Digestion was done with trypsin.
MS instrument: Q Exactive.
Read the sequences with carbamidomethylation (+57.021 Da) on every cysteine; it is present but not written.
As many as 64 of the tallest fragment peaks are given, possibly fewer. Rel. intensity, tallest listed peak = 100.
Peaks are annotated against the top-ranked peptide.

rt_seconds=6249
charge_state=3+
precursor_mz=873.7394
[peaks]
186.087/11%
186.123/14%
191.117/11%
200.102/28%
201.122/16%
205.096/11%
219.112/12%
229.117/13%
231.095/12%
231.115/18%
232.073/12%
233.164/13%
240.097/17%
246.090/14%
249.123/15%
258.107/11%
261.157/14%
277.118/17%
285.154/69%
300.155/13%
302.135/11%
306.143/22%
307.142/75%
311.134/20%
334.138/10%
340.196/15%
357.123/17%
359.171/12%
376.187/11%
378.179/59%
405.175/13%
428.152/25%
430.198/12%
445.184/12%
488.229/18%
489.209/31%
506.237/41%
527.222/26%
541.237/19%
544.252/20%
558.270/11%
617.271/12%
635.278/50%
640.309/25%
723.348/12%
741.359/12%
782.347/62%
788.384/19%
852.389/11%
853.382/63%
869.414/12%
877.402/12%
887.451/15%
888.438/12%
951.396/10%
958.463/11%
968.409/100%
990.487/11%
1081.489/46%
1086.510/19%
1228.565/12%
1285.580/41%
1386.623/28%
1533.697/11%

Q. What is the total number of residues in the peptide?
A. 24 residues.

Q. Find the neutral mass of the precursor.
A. Using (m/z − 1.00728) × 3, the mass is 2618.196 Da.

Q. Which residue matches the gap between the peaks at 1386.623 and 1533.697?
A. The two peaks differ by 147.074; this matches phenylalanine (F), residue mass 147.068.

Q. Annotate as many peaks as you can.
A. y2 307.14; y3 378.18; y4 506.24; y5 635.28; y6 782.35; y7 853.38; y8 968.41; y9 1081.49; y10 1228.57; y11 1285.58; y12 1386.62; y13 1533.70; b3 285.15; b6 544.25; b10 958.46; b11 1086.51; y4-H2O 488.23; y4-NH3 489.21; y5-H2O 617.27; b6-NH3 527.22; b7-NH3 640.31; b8-NH3 741.36; b9-H2O 869.41; int AN 186.09; int AF-CO 191.12; int AQ 200.10; int LD-CO 201.12; int GF 205.10; int AF 219.11; int LD 229.12; int TE 231.10; int AC 232.07; int FL-CO 233.16; int EQ-H2O 240.10; int NM 246.09; int FT 249.12; int EQ 258.11; int FL 261.16; int FE 277.12; int LDA 300.16; int TEA 302.14; int FTG 306.14; int DAF 334.14; int FLD 376.19; int FEQ 405.18

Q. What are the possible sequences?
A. VANMGALTEAQFTGFLDAFEQACK (very high, 99%)

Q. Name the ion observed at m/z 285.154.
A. That peak, m/z 285.154, is b3: the first 3 residues (VAN), charge 1+.

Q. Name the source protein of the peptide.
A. 2-aminoethylphosphonate--pyruvate transaminase (phnW, A0A0K2G858), residues 335 to 358.

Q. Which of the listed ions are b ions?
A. b3, b6, b10 and b11.

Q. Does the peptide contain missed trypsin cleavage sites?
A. The peptide contains none.